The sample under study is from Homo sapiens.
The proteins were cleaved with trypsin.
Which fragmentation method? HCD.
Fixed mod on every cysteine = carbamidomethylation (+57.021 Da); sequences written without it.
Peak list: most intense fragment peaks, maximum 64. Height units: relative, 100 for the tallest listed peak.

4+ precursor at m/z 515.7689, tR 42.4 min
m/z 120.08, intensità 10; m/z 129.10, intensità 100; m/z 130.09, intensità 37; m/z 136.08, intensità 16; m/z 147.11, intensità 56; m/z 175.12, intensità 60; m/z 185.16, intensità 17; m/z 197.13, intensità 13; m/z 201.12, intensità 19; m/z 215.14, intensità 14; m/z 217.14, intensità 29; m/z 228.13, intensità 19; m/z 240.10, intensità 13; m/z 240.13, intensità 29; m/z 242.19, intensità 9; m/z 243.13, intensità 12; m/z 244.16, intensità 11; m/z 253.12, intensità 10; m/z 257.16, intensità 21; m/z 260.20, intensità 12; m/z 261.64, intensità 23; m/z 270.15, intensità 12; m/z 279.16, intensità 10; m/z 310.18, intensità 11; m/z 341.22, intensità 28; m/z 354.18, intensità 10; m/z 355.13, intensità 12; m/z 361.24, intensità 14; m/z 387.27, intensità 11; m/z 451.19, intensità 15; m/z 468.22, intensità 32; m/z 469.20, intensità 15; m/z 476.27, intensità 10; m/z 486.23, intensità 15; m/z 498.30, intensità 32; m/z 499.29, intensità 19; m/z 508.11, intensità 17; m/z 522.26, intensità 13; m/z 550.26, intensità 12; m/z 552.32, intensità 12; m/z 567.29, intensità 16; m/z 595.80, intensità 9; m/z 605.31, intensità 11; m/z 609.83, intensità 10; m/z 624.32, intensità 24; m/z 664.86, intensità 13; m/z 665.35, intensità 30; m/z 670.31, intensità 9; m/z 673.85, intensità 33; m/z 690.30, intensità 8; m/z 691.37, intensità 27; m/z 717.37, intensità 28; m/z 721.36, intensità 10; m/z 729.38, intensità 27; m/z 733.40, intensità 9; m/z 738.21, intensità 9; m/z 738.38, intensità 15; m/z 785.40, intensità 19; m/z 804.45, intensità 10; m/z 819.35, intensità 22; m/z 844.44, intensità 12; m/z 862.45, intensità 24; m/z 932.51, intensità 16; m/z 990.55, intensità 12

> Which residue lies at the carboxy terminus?
Residue: lysine (K).

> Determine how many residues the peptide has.
It has 17 residues.

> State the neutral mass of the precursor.
Taking the proton mass 1.00728 off the m/z and then multiplying by 4 gives 2059.046 Da.

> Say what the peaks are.
  147.11 y1
  260.20 y2
  361.24 y3
  476.27 y4
  605.31 y5
  733.40 y6
  862.45 y7
  990.55 y8
  552.32 y9^2
  609.83 y10^2
  673.85 y11^2
  738.38 y12^2
  486.23 b4
  129.10 y1-18
  130.09 y1-17
  242.19 y2-18
  844.44 y7-18
  664.86 y11-18^2
  665.35 y11-17^2
  729.38 y12-18^2
  240.13 b2-18
  354.18 b3-18
  468.22 b4-18
  469.20 b4-17
  567.29 b5-18

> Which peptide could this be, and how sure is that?
EKNNVEQDLKEKEDTIK
Certainty: 99%

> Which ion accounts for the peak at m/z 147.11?
Assignment for m/z 147.11: y1, i.e. the last residue (K), charge 1+.

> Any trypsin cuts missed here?
The missed-cleavage count is 3, with no cut after K2, K10 and K12.

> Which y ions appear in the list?
y1, y2, y3, y4, y5, y6, y7, y8, y9, y10, y11 and y12.